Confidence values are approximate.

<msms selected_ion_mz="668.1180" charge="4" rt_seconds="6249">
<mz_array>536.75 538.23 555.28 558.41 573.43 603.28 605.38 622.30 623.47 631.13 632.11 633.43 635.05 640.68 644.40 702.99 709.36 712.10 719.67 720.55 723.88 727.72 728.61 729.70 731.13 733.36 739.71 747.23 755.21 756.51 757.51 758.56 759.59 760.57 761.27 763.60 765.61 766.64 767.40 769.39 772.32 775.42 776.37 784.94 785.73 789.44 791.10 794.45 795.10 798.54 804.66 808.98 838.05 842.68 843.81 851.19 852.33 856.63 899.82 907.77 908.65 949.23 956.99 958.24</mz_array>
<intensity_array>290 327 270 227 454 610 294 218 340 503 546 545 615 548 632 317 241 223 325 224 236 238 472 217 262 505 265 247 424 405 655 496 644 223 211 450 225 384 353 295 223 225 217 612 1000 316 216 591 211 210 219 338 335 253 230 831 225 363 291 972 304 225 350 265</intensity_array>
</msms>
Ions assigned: y4 (573.43), y5 (644.40), y6 (757.51), b13++ (794.45), b14++ (851.19), y7 (856.63), b15++ (907.77)
Call: DEQKLNLYLARNELIVLANHFR
Chance of being right: 99%
Chemical formula: C120H193N35O34
Calculated monoisotopic mass: 2668.4449 Da
Mass error: -0.8 ppm
Intensity explained: 19%
Bonds covered: 6 of 21
From protein: Probable ubiquitin carboxyl-terminal hydrolase 2 (ubp2, Q9P3U0)
Organism: Schizosaccharomyces pombe
Residues whose order the peaks leave open: D1-E13, N19-R22

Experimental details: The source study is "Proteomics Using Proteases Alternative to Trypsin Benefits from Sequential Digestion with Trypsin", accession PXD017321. Species of origin: Schizosaccharomyces pombe OY26. Mass spectrometer: LTQ Orbitrap Elite. Fragmentation method: CID. Low-resolution MS/MS; allow 0.5 m/z on fragment masses.